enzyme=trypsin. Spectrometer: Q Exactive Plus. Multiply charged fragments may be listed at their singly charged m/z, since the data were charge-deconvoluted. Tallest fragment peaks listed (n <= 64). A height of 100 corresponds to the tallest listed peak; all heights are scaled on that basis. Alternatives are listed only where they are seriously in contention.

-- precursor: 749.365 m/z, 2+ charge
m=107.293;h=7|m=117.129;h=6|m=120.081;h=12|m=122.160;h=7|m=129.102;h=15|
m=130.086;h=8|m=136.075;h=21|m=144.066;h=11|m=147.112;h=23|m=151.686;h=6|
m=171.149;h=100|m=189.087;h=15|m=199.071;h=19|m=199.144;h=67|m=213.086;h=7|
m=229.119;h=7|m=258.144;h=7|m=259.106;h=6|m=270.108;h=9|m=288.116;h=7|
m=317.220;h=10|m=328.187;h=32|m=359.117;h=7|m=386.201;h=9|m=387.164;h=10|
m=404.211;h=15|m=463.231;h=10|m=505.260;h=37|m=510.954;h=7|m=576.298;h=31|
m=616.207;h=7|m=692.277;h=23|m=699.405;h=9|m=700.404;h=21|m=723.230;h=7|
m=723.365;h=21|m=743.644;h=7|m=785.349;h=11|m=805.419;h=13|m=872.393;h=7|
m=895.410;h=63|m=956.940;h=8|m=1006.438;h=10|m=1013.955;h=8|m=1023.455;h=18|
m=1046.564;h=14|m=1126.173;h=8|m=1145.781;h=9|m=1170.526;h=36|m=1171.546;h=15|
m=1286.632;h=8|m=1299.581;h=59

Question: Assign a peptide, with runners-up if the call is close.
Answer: VVEFQD[Carbamidomethyl]FATEQK
Certainty: 0.90

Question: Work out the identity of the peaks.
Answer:
| m/z | ion |
|---|---|
| 120.08 | immonium F |
| 129.10 | y1-18 |
| 130.09 | y1-17 |
| 147.11 | y1 |
| 171.15 | a2 |
| 199.14 | b2 |
| 229.12 | int(VE) |
| 258.14 | y2-17 |
| 328.19 | b3 |
| 386.20 | y3-18 |
| 404.21 | y3 |
| 505.26 | y4 |
| 576.30 | y5 |
| 723.37 | y6 |
| 895.41 | y7 |
| 1006.44 | y8-17 |
| 1170.53 | y9 |
| 1299.58 | y10 |

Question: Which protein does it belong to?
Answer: Large ribosomal subunit protein uL3 (rplC, A5FMY1), residues 79 to 90.

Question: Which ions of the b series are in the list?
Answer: b2 and b3.

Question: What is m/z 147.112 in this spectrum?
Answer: Peak at m/z 147.112, assigned y1: the last residue (K), charge 1+.

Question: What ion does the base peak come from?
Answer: That's a2 at m/z 171.149, in other words the first 2 residues (VV), charge 1+, minus CO.